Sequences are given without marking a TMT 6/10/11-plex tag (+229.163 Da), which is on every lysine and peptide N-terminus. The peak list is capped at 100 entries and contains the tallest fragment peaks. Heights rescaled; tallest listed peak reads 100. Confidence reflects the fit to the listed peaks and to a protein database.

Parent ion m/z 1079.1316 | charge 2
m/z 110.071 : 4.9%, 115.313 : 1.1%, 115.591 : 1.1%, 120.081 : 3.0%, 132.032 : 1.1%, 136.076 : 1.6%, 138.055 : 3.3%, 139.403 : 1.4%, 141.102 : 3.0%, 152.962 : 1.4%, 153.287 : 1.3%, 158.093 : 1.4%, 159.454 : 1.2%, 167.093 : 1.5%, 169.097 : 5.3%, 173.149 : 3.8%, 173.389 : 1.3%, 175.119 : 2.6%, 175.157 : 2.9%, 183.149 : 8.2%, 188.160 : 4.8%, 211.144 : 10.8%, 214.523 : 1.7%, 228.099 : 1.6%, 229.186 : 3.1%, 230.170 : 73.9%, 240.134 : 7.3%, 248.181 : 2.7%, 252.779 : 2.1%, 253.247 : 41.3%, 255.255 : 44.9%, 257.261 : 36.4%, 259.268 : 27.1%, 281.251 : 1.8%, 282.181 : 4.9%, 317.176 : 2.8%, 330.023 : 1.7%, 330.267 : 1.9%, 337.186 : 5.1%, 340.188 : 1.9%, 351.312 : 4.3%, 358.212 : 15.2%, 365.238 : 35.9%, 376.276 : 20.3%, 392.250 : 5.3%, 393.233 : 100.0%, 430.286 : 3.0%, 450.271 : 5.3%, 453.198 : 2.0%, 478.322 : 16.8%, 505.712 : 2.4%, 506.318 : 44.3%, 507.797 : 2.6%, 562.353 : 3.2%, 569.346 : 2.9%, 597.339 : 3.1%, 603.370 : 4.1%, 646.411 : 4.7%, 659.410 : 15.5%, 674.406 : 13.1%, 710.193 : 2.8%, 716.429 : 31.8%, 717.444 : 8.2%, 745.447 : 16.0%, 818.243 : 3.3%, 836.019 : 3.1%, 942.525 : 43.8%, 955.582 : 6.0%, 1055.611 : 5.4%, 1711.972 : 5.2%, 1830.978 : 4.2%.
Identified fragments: 393.233 is b1, 230.170 is tag ion, 506.318 is b2, 942.525 is y6, 365.238 is a1, 716.429 is y4, 376.276 is y1, 478.322 is a2, 745.447 is b5, 659.410 is y3, 358.212 is int(PIF), 674.406 is b4, 211.144 is int(IP), 183.149 is int(IP-CO), 240.134 is int(PAA), 955.582 is b7, 1055.611 is y7, 450.271 is int(PAAPI), 169.097 is int(PA), 337.186 is int(PAAP), 282.181 is int(IPA), 646.411 is a4, 603.370 is b3, 562.353 is y2, 597.339 is int(PAAPIF), 120.081 is Imm-F, 141.102 is int(PA-CO), 340.188 is int(LPE), 136.076 is Imm-Y
Sequence: YIPAAPIFLPEGPWK
Match probability: 0.99
Modifications: only the fixed ones; Elemental formula: C102[13C]8H163N19[15N]2O23; Calculated mass: 2156.2440 Da; Precursor error: +2.2 ppm; Share of listed intensity explained: 67%; Cleavages seen: 12 of 14; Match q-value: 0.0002; Protein match: glutamate N-acetyltransferase (KIW84_061833, A0A9D4W3I3); Position in protein: 79-93; Taxon: Pisum sativum; Measured neutral mass: 2156.249 Da

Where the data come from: Organism(s): Lathyrus oleraceus subsp. oleraceus. Conditions of this sample: material: seed protein isolate. The protease used was trypsin. Spectra from Q Exactive.